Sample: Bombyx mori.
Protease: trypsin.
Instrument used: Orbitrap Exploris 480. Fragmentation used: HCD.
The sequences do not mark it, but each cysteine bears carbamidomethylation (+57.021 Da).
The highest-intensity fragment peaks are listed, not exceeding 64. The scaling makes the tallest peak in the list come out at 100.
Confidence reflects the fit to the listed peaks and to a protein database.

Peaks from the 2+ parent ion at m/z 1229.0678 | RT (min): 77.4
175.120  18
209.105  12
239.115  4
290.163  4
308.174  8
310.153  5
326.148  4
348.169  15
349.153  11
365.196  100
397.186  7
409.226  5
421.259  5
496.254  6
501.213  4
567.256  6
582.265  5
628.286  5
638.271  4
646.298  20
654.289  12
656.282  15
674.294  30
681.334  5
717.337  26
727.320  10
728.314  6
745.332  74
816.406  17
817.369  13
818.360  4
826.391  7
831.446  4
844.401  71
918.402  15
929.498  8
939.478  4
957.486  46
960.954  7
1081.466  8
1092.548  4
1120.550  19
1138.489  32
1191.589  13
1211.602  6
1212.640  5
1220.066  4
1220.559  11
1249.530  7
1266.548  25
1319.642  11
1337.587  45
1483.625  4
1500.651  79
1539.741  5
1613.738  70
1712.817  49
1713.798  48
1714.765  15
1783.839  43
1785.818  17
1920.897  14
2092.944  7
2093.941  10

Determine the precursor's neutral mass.
2456.121 Da, which is the difference m/z − 1.00728 multiplied by 2.

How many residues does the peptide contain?
Length: 21 residues.

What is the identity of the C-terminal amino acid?
Arginine, written R.

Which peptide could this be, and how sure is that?
YGQSTHAVIYAQGYTYSSDW(+3.99)R, probability 90%

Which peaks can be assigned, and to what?
* 175.120 = y1
* 365.196 = y2
* 567.256 = y4
* 654.289 = y5
* 918.402 = y7
* 1081.466 = y8
* 1138.489 = y9
* 1266.548 = y10
* 1337.587 = y11
* 1500.651 = y12
* 1613.738 = y13
* 1712.817 = y14
* 1783.839 = y15
* 1920.897 = y16
* 960.954 = y16++
* 349.153 = b3
* 674.294 = b6
* 745.332 = b7
* 844.401 = b8
* 957.486 = b9
* 1120.550 = b10
* 1191.589 = b11
* 1319.642 = b12
* 1539.741 = b14
* 2092.944 = b19
* 348.169 = y2-NH3
* 1249.530 = y10-NH3
* 1483.625 = y12-NH3
* 656.282 = b6-H2O
* 727.320 = b7-H2O
* 826.391 = b8-H2O
* 939.478 = b9-H2O
* 646.298 = a6
* 717.337 = a7
* 816.406 = a8
* 1092.548 = a10
* 1220.066 = prec-H2O++
* 1220.559 = prec-NH3++
* 209.105 = internal HA
* 239.115 = internal TH
* 308.174 = internal HAV
* 310.153 = internal THA
* 326.148 = internal STH
* 397.186 = internal STHA
* 421.259 = internal HAVI
* 2093.941 = b19 M+1

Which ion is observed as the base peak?
The m/z 365.196 peak is y2, meaning the last 2 residues (WR), charge 1+.

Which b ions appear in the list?
b3, b6, b7, b8, b9, b10, b11, b12, b14 and b19.

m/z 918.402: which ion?
At m/z 918.402 the ion is y7, which denotes the last 7 residues (TYSSDWR), charge 1+.